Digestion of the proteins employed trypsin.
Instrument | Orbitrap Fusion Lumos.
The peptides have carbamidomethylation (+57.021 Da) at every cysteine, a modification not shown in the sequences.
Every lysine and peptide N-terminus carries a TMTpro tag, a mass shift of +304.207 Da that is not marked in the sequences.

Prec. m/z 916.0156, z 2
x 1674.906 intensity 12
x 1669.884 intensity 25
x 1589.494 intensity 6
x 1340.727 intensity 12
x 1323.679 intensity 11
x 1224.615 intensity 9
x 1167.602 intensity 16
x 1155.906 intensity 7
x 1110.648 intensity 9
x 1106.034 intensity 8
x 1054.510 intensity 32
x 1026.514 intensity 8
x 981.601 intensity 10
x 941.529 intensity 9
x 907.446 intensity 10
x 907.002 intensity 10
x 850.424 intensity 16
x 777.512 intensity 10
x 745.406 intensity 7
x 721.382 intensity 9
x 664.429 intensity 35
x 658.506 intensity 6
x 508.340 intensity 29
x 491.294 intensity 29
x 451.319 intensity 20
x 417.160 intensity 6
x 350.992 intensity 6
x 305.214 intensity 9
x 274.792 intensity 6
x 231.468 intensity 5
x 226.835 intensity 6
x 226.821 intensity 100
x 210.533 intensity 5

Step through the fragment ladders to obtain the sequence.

Precursor (2+) at m/z 916.0156: neutral mass 1830.017 Da.

Here is the y series, read from the C-terminus and starting from water plus a proton (19.018):
y1 451.319: +432.301 = K(+304.21)
y2 508.340: +57.021 = G
y ion 664.429: +156.089 = a gap, perhaps R, or G + V
y ion 777.512: +113.083 = L/I
y ion 981.601: +204.089 = a gap, perhaps F + G
y ion 1110.648: +129.047 = E
y ion 1340.727: +230.079 = a gap, perhaps E + T
Delta mass, final y ion to intact peptide (MH+): 490.30 = W with the terminal +304.21

The b series goes from the N-terminus, and its starting value is a proton (1.007):
b1 491.294: +490.287 = W with the terminal +304.21
b3 721.382: +230.088 = a gap, perhaps E + T
b4 850.424: +129.042 = E
b5 907.446: +57.022 = G
b6 1054.510: +147.064 = F
b7 1167.602: +113.092 = L/I
b8 1224.615: +57.013 = G
b9 1323.679: +99.064 = V
MH+ less water exceeds the last b ion by 489.33, corresponding to a gap, perhaps G + K(+304.21)

The steps fix W(230.088 Da)EGFLGVGK, where a mass stands for residues that they leave open. I and L are not distinguished.

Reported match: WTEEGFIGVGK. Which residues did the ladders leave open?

230.088 Da is TE, whose residues add up to 230.090.
Calculated mass 1830.017 Da; observed 1830.017 Da.

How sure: 99%
Peak annotations:
m/z 451.319: y1
m/z 508.340: y2
m/z 664.429: y4
m/z 777.512: y5
m/z 981.601: y7
m/z 1110.648: y8
m/z 1340.727: y10
m/z 491.294: b1
m/z 721.382: b3
m/z 850.424: b4
m/z 907.446: b5
m/z 1054.510: b6
m/z 1167.602: b7
m/z 1224.615: b8
m/z 1323.679: b9
m/z 1026.514: a6
m/z 907.002: precursor-H2O++
m/z 417.160: internal TEEG
m/z 305.214: cleaved tag